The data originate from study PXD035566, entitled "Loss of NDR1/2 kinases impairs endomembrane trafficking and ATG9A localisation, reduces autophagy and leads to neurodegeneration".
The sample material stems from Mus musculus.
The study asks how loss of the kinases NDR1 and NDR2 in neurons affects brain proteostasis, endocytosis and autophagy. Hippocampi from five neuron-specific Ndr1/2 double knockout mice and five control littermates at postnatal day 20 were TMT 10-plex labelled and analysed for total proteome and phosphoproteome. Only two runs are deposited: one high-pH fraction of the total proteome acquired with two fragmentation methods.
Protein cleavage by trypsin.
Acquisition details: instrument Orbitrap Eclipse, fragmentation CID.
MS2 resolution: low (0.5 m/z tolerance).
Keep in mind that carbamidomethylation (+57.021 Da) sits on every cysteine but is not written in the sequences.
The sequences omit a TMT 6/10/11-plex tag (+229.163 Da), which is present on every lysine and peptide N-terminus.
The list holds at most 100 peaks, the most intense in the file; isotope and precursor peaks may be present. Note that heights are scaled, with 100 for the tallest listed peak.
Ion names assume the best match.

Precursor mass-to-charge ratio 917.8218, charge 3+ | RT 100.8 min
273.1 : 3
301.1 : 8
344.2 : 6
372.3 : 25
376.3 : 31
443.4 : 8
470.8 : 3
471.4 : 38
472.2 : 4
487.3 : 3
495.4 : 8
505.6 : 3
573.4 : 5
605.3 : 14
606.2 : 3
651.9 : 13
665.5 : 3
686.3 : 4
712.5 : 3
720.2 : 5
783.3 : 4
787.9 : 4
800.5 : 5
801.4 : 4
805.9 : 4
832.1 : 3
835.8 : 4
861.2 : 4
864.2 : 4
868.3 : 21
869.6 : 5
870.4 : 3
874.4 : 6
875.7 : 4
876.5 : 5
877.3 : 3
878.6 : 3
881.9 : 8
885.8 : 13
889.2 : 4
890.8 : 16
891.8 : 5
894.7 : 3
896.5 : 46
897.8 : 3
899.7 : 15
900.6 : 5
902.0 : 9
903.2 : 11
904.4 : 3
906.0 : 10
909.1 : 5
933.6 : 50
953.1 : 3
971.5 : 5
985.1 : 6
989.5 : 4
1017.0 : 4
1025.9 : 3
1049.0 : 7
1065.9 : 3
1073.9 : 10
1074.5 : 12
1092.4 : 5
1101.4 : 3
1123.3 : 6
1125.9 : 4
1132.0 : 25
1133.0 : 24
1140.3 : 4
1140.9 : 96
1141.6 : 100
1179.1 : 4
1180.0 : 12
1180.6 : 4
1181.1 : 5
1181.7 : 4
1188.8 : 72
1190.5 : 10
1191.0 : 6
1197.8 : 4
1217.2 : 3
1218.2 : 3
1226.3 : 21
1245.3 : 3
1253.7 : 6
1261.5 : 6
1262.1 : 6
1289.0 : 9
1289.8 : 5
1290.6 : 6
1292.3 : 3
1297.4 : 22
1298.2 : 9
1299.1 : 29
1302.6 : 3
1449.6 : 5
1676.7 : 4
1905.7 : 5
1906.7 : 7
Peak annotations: no ion series assigned
Ranked matches: unknown
Measured neutral mass: 2750.444 Da